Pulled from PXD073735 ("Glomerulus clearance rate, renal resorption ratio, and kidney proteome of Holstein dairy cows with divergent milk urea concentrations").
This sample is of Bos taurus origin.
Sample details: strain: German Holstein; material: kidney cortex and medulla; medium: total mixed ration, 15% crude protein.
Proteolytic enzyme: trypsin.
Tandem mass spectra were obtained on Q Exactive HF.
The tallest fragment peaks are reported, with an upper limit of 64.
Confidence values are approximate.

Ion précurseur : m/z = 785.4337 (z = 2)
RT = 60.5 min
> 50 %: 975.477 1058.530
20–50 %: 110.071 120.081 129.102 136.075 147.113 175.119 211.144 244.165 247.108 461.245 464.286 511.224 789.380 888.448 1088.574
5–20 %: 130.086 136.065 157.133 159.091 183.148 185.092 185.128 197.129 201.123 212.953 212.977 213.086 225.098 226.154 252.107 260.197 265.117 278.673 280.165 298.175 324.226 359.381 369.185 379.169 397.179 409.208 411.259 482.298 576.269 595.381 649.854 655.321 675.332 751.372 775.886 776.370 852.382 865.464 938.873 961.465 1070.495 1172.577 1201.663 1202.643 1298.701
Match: LASPLLSVNVDGTQR
How sure: high
Mods: none | Matched intensity: 40% | Cleavages seen: 11 of 14 | Precursor neutral mass: 1568.853 Da
Annotation: y1 175.119 | y4 461.245 | y5 576.269 | y6 675.332 | y7 789.380 | y8 888.448 | y9 975.477 | y10 1088.574 | y11 1201.663 | y12 1298.701 | y12^2+ 649.854 | b2 185.128 | b5 482.298 | b6 595.381 | b5-H2O 464.286 | a2 157.133 | a3 244.165 | int(SPL-H2O) 280.165 | int(SPL) 298.175 | int(PLL) 324.226 | int(SPLL) 411.259